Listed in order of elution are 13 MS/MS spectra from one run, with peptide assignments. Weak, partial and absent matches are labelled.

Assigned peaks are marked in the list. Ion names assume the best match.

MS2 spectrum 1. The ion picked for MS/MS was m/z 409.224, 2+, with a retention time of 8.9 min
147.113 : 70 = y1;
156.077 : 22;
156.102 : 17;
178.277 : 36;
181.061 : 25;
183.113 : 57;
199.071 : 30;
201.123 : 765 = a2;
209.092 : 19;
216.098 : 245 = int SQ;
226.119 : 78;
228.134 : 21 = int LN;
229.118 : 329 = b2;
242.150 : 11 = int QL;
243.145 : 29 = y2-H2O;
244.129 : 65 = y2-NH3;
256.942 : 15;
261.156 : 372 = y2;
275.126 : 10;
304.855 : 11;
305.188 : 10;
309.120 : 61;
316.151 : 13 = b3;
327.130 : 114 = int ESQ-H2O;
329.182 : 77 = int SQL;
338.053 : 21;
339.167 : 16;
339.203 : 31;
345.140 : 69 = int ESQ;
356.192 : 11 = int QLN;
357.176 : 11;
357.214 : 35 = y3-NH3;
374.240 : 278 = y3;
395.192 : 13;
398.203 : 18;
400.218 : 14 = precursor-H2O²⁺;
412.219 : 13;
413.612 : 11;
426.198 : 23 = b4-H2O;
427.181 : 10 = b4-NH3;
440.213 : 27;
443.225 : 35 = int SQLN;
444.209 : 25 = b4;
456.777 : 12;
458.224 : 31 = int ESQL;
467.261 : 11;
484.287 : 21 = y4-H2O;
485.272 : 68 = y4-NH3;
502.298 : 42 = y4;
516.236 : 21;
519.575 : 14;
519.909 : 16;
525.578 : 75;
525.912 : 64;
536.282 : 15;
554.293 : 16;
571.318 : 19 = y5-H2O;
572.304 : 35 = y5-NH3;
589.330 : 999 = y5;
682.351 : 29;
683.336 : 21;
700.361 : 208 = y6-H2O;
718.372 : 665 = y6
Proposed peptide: VESQLNK (very strong, 99%)
Calculated mass: 816.4341 Da; Share of listed intensity explained: 85%; Bond coverage: 6 of 6; Precursor neutral mass: 816.433 Da

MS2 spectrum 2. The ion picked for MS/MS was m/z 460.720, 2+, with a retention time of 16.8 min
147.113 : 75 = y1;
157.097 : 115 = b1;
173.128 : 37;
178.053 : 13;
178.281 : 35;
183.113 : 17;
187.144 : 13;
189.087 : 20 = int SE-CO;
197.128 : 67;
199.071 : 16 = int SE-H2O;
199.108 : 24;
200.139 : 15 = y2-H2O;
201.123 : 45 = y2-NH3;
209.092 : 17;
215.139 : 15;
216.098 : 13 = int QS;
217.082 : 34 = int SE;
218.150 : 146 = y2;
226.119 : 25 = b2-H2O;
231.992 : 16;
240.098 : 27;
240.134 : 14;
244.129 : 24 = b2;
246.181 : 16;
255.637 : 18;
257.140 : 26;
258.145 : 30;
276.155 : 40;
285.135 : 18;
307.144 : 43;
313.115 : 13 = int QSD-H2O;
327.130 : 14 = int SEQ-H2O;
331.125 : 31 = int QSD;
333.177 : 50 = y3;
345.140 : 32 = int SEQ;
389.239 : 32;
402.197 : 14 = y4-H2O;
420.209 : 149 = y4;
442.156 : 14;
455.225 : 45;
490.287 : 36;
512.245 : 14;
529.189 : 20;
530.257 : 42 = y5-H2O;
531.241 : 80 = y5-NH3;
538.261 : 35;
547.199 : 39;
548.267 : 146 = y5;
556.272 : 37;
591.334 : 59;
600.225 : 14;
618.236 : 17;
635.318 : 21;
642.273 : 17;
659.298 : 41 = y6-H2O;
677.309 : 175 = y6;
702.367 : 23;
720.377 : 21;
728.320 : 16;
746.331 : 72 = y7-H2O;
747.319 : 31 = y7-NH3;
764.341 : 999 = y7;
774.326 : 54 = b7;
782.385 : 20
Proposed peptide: (+43.01)-ISEQSDAK (strong, 85%)
Calculated mass: 919.4247 Da; Share of listed intensity explained: 72%; Bond coverage: 7 of 7; Precursor neutral mass: 919.425 Da

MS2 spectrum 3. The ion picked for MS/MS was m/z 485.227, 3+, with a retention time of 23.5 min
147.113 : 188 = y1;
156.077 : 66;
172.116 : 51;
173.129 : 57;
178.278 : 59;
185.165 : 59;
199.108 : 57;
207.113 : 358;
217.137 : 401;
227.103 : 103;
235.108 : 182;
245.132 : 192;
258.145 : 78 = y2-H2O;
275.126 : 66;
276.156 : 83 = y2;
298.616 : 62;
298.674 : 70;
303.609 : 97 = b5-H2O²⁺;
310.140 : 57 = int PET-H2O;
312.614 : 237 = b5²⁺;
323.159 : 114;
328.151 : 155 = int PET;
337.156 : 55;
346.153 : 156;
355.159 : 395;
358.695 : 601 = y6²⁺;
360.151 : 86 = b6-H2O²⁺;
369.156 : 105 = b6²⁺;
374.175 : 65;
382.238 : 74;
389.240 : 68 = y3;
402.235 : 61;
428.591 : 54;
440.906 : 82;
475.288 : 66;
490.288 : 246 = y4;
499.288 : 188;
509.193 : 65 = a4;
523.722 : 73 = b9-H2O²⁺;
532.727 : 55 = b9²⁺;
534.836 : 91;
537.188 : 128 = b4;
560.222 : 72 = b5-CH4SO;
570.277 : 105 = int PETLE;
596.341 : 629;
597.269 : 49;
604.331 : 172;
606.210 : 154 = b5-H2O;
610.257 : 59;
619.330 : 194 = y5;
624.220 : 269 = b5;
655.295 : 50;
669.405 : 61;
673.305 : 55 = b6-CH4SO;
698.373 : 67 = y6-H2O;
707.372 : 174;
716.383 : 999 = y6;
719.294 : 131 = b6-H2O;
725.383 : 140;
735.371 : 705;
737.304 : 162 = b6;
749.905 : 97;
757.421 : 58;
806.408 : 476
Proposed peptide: DM(+15.99)HHSLPETLEK as its M+1 isotope (moderate, 70%); else DMHH(+15.99)SLPETLEK as its M+1 isotope (very weak, 10%); else DMH(+15.99)HSLPETLEK as its M+1 isotope (very weak, 10%)
Positional isomers that this scan does not fully resolve.
Precursor neutral mass: 1452.659 Da (M+1 peak)

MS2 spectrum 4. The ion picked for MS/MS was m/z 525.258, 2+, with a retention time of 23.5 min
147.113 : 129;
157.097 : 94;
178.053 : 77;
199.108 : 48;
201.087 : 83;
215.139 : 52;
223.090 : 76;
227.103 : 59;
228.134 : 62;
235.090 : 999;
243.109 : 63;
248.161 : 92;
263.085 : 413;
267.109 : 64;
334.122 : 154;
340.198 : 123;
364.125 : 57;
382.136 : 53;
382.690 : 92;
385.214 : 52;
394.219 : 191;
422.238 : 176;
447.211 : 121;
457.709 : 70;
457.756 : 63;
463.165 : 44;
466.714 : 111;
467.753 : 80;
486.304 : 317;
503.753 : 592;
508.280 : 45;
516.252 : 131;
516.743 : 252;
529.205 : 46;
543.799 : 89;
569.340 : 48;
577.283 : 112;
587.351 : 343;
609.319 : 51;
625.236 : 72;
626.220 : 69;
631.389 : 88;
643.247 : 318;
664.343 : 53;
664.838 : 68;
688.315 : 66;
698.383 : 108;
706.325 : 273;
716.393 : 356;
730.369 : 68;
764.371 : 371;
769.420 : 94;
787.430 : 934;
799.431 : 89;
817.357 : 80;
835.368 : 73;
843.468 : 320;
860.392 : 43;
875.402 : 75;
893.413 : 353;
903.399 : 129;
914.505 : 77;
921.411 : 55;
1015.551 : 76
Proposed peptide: unidentified
Precursor neutral mass: 1048.501 Da

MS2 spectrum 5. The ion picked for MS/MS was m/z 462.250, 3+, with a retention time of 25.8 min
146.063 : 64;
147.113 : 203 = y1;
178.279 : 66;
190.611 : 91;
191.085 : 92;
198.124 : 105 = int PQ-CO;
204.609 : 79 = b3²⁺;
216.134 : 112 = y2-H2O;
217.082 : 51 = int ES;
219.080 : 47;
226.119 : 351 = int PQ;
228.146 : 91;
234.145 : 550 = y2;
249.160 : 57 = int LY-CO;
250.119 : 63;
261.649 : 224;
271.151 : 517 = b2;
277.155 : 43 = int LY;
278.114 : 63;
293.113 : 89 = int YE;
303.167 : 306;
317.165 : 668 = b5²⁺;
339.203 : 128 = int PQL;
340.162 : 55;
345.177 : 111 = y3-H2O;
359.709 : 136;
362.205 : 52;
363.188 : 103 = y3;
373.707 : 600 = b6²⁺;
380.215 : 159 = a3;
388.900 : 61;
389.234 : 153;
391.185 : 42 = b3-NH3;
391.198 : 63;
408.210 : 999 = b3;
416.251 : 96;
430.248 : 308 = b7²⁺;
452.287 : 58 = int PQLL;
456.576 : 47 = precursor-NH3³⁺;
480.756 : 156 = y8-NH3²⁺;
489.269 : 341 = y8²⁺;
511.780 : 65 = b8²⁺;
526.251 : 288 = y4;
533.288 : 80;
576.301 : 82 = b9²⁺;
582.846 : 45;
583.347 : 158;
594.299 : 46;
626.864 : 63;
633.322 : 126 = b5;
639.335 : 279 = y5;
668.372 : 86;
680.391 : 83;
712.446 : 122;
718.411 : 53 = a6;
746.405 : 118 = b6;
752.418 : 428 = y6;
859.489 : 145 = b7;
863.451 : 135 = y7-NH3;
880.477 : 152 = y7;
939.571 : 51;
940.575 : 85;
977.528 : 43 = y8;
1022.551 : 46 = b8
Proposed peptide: (+43.01)-ARHPQLLYESK (strong, 85%)
Calculated mass: 1383.7259 Da; Share of listed intensity explained: 75%; Bond coverage: 9 of 10; Precursor neutral mass: 1383.728 Da

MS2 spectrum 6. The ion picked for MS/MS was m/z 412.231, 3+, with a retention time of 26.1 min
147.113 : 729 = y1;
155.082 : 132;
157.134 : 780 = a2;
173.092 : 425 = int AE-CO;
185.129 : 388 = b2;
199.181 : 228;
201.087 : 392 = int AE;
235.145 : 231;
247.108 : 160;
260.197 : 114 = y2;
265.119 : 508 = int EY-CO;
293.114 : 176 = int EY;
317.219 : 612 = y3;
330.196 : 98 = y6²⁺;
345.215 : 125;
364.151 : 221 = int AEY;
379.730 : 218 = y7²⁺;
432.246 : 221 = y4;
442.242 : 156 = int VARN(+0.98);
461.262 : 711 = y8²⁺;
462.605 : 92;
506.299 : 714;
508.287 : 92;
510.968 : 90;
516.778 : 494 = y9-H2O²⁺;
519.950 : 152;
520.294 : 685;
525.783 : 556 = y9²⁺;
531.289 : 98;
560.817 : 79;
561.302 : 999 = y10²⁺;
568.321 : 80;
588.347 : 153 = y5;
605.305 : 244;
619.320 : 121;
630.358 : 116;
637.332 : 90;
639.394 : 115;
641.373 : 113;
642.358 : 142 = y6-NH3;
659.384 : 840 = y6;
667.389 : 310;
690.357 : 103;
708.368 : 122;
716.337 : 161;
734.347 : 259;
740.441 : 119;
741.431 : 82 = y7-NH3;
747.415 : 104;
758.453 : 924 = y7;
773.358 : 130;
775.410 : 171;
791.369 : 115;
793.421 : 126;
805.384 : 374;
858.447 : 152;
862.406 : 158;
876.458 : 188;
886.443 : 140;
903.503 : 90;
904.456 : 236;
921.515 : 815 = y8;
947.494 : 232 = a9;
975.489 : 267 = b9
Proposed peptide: LAEYVARN(+0.98)GLK (very strong, 98%)
Calculated mass: 1233.6717 Da; Share of listed intensity explained: 62%; Bond coverage: 10 of 10; Precursor neutral mass: 1233.671 Da

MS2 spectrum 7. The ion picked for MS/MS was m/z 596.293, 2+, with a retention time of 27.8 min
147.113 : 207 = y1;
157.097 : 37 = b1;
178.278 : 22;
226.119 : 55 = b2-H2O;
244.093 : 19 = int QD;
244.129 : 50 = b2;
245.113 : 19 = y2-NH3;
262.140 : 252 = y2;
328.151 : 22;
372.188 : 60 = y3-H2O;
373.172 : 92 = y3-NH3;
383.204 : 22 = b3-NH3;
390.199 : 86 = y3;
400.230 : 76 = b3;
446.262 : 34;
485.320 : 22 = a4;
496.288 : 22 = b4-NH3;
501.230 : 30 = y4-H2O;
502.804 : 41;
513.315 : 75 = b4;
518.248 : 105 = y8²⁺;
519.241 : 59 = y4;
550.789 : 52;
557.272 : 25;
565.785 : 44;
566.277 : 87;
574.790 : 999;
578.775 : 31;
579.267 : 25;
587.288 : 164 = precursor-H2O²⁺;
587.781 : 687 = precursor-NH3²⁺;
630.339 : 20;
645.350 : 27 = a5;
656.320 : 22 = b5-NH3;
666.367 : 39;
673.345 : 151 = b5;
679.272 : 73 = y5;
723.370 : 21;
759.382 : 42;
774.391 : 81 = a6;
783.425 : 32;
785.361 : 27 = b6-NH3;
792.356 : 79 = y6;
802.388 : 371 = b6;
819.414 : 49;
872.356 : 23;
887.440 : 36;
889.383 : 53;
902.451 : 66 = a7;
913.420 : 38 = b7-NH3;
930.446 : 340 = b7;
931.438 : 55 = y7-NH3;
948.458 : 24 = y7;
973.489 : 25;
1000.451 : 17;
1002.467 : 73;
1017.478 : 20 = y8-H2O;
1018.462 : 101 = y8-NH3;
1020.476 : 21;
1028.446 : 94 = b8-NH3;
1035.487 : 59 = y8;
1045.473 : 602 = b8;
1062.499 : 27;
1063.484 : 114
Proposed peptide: (+43.01)-LSRLC(+57.02)EQDK (strong, 90%)
Calculated mass: 1190.5714 Da; Share of listed intensity explained: 69%; Bond coverage: 8 of 8; Precursor neutral mass: 1190.571 Da

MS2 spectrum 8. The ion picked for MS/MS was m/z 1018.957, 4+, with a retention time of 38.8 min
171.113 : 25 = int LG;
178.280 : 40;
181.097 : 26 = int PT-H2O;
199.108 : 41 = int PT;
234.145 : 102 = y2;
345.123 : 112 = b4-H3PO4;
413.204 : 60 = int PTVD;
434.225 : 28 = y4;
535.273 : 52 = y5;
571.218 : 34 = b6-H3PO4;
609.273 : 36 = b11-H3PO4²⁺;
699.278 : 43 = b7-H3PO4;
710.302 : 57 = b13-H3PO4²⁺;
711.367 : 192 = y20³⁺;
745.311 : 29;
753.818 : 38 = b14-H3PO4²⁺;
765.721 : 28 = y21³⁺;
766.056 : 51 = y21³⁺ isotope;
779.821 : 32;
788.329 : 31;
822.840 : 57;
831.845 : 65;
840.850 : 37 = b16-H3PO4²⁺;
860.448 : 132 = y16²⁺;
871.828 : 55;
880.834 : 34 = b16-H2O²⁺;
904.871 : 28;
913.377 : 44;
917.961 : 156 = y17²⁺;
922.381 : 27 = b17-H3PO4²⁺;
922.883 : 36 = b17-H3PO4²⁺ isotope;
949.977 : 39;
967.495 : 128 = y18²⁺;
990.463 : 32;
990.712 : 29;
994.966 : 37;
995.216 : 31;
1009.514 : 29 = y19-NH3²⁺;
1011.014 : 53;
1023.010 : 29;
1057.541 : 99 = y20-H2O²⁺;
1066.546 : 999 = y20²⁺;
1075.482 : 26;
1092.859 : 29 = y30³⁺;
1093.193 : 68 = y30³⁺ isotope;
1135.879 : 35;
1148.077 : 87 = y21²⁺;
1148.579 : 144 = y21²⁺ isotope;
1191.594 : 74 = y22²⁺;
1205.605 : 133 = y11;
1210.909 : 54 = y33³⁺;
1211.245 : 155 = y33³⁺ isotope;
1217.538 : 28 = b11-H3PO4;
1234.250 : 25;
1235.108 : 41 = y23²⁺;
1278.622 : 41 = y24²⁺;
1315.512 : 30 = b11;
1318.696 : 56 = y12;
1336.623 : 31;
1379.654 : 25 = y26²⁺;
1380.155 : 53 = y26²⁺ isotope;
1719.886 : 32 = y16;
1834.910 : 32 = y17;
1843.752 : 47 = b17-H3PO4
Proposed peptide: SGMS(+79.97)PEQSRFQSDSSSYPTVDSNSLLGQSRLETAESK (strong, 85%); else S(+79.97)GMSPEQSRFQSDSSSYPTVDSNSLLGQSRLETAESK (very weak, 5%)
Positional isomers that this scan does not fully resolve.
Calculated mass: 4071.8005 Da; Share of listed intensity explained: 83%; Bond coverage: 16 of 36; Precursor neutral mass: 4071.799 Da

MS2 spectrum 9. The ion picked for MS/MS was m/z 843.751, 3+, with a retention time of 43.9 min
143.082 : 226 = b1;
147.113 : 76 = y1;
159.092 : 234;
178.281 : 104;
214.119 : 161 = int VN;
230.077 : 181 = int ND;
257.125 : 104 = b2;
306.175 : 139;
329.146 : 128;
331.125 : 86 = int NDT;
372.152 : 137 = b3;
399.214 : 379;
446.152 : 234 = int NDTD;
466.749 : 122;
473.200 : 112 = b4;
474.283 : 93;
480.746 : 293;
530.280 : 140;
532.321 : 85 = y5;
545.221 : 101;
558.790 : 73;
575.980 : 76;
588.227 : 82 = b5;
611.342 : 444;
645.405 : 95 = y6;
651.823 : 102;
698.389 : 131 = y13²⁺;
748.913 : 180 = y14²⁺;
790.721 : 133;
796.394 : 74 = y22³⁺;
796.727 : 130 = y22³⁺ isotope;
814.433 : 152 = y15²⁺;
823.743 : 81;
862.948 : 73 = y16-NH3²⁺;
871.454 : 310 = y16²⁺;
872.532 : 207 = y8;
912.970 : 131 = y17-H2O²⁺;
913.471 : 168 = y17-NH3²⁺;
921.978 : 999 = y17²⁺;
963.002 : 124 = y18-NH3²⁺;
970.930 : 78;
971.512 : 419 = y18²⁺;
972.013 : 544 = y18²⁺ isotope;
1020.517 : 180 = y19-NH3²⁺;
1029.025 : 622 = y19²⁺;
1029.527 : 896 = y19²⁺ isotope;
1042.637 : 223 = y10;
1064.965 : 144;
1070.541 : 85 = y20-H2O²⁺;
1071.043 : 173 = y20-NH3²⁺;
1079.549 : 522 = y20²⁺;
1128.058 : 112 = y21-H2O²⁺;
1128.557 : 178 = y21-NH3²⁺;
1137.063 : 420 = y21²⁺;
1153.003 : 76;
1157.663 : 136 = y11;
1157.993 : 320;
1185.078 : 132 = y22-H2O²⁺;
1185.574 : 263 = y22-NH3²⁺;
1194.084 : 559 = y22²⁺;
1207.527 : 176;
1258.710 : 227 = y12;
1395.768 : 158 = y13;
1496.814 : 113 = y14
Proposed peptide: (+43.01)-VNDTDVTNMTHTDAVNLLRAASK (moderate, 75%)
Precursor neutral mass: 2528.231 Da

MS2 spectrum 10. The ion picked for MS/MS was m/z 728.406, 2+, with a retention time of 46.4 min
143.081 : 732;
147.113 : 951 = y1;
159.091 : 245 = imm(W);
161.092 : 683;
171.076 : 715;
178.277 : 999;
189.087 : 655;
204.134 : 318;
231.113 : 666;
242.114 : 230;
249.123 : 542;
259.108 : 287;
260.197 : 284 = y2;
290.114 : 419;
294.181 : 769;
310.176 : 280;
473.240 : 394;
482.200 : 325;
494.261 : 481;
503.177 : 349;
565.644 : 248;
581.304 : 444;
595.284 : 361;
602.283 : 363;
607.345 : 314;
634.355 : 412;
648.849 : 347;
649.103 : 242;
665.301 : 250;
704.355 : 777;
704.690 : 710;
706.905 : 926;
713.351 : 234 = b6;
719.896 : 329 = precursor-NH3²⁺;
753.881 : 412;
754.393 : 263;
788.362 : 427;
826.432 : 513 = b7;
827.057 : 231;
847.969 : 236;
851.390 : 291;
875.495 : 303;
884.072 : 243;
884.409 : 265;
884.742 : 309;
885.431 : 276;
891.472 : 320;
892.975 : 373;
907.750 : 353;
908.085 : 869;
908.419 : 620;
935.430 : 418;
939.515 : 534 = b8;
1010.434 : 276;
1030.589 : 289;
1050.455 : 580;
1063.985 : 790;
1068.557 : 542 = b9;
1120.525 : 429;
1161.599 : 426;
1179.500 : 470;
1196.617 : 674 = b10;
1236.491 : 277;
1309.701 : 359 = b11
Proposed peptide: (+43.01)-WRGAQALIEQIK (very weak, 35%)
Precursor neutral mass: 1454.797 Da

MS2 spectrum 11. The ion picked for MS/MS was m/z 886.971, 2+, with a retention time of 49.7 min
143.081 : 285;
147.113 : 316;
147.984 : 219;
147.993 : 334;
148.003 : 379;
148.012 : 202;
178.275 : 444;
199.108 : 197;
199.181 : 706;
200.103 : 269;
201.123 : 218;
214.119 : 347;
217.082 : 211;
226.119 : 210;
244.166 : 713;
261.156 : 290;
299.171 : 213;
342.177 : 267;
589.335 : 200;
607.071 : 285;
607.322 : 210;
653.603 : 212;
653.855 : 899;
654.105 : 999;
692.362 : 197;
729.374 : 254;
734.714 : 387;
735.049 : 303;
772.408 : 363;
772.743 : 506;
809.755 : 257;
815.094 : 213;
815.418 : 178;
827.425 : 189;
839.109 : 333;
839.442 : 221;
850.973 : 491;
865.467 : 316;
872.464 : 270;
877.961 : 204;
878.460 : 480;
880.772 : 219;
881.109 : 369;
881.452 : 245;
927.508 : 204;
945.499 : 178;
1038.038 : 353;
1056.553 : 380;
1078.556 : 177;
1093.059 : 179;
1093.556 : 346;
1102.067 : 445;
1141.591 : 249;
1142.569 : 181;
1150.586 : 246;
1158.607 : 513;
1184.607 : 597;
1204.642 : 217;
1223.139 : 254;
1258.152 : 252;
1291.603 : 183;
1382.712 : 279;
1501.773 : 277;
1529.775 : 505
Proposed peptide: none found
Precursor neutral mass: 1771.927 Da

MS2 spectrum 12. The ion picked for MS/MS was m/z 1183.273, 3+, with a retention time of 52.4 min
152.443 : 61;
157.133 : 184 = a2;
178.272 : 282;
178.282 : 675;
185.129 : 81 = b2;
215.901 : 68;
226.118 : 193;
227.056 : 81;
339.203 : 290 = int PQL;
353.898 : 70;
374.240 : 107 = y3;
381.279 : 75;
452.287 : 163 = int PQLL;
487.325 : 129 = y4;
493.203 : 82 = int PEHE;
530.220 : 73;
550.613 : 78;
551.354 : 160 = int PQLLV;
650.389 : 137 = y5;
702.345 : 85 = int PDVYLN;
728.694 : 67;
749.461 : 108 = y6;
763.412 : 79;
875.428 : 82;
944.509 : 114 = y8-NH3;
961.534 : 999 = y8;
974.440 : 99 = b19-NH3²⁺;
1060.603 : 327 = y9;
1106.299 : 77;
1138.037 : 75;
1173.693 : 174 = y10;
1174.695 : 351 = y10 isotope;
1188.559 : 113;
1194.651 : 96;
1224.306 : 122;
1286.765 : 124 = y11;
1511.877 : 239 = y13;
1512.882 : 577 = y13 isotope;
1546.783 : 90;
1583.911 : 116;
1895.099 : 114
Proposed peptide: AIGSQDASTNTDPEHEPLTAPQLLVPDVYLNLK as its M+1 isotope (moderate, 80%); else AIGSQDASTNTDPEHEPLTAPQ(+0.98)LLVPDVYLNLK (very weak, 10%)
The extra dalton could be deamidation or an isotope peak.
Precursor neutral mass: 3546.797 Da (M+1 peak)

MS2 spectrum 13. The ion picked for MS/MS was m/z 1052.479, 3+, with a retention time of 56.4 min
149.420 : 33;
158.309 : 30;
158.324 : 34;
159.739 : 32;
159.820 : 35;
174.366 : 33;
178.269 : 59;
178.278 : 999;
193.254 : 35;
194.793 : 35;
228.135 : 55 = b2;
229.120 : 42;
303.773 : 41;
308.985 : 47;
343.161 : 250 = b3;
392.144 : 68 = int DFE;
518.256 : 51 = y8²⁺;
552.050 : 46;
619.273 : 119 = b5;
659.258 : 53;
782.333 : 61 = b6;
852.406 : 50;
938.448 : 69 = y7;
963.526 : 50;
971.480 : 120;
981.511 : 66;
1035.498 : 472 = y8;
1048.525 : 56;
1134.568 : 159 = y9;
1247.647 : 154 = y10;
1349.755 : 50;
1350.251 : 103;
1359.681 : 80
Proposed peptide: (+43.01)-AIDFEYYGYLDEDDGVIVPLEQEYEK (very weak, 35%)
Precursor neutral mass: 3154.415 Da

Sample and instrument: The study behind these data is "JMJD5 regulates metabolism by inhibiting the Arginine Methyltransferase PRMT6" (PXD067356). The study's record names Homo sapiens and Mus musculus. Experimental condition: genotype: JMJD5 catalytically dead mutant. Digestion: trypsin. Instrument: Orbitrap Fusion Lumos; fragmentation: HCD.